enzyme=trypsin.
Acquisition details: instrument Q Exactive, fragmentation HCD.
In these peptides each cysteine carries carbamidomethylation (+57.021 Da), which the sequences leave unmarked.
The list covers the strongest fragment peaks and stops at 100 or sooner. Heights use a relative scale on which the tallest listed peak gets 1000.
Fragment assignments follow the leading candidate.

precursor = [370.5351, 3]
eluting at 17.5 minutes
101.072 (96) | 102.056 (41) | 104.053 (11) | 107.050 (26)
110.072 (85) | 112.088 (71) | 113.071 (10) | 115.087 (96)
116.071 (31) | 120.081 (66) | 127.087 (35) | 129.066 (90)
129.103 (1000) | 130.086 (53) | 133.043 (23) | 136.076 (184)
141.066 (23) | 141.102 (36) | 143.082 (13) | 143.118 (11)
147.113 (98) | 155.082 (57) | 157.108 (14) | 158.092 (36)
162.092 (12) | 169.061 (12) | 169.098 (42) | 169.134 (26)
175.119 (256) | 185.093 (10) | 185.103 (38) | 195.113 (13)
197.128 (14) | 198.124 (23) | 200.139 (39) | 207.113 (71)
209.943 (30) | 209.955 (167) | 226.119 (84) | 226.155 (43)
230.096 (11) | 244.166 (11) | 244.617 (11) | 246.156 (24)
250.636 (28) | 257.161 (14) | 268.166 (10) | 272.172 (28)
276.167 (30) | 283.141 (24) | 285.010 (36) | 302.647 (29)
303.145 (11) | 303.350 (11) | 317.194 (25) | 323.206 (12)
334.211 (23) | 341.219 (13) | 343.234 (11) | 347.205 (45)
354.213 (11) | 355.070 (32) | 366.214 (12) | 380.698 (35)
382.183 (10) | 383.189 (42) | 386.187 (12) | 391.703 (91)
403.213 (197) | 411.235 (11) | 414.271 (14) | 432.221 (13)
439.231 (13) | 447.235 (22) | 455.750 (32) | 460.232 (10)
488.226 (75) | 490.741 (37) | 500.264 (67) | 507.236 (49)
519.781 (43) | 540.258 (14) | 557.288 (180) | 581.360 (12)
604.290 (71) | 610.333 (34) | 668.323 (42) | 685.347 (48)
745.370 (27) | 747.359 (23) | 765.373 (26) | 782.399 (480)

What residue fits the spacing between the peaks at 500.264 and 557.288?
The spacing comes out at 57.024. That corresponds to glycine (G), residue mass 57.021.

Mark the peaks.
y1 +R = 175.119, y3 +PM = 403.213, y4 +P = 500.264, y4++ = 250.636, y5 +G = 557.288, y6 +Q = 685.347, y7 +P = 782.399, y7++ = 391.703, y8++ +K = 455.750, y10++ +GA = 519.781, b2 +AG = 129.066, b7 = 610.333, y1-H2O = 157.108, y1-NH3 = 158.092, y3-NH3 = 386.187, y5-NH3 = 540.258, y6-NH3 = 668.323, y7-NH3 = 765.373, y7-NH3++ = 383.189, y8-NH3++ = 447.235, a2 = 101.072, int GAK = 257.161, int PQG = 283.141, int KPQ = 354.213, int KPQG = 411.235, M immonium = 104.053, R-NH3 immonium = 112.088

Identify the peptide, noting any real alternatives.
AGAKPQGPPMR - secure

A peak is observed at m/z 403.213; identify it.
Peak m/z 403.213 -> y3: the last 3 residues (PMR), charge 1+.